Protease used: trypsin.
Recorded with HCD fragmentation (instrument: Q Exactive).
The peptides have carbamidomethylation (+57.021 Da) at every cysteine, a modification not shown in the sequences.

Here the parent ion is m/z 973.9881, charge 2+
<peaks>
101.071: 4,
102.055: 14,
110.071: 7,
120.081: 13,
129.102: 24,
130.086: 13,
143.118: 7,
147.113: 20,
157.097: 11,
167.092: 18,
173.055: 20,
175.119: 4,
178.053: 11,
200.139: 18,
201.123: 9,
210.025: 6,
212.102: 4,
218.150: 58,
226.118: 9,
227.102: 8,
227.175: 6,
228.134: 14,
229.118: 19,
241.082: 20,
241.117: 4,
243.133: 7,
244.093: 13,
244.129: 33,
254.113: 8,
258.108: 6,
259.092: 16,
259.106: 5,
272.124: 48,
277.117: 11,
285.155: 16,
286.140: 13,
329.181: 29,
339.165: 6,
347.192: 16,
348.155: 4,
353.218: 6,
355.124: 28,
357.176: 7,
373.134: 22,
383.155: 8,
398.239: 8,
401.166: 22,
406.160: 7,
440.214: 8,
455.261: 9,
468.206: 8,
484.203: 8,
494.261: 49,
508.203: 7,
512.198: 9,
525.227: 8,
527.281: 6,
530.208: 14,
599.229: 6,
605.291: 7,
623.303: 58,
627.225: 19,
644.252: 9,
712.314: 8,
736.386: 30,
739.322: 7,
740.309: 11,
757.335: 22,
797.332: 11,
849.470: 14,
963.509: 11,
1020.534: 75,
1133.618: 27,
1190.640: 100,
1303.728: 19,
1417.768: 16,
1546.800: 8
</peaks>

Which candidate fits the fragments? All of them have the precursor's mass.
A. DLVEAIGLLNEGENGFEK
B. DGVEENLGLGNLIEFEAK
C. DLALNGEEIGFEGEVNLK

Selected: B, DGVEENLGLGNLIEFEAK. Counting the matched b and y ions gives 2 for A, 20 for B and 3 for C.

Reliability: almost certain
Assigned peaks:
- 102.06: imm(E)
- 120.08: imm(F)
- 129.10: y1-H2O
- 130.09: y1-NH3
- 147.11: y1
- 157.10: int. GV
- 173.06: b2
- 200.14: y2-H2O
- 201.12: y2-NH3
- 218.15: y2
- 227.18: int. LI
- 228.13: int. NL
- 229.12: int. VE
- 241.08: int. EE-H2O
- 243.13: int. IE
- 244.09: int. EN
- 244.13: a3
- 254.11: b3-H2O
- 259.09: int. EE
- 259.11: int. EF-H2O
- 272.12: b3
- 277.12: int. EF
- 285.16: int. NLG
- 286.14: int. GVE
- 329.18: y3-H2O
- 339.17: int. ENL-H2O
- 347.19: y3
- 348.16: int. FEA
- 355.12: int. EEN-H2O
- 357.18: int. ENL
- 373.13: int. EEN
- 383.16: b4-H2O
- 398.24: int. NLGL
- 401.17: b4
- 406.16: int. EFE
- 494.26: y4
- 512.20: b5-H2O
- 530.21: b5
- 605.29: y5-H2O
- 623.30: y5
- 627.23: b6-NH3
- 644.25: b6
- 736.39: y6
- 739.32: b7-H2O
- 740.31: b7-NH3
- 757.34: b7
- 797.33: b8-NH3
- 849.47: y7
- 963.51: y8
- 1020.53: y9
- 1133.62: y10
- 1190.64: y11
- 1303.73: y12
- 1417.77: y13
- 1546.80: y14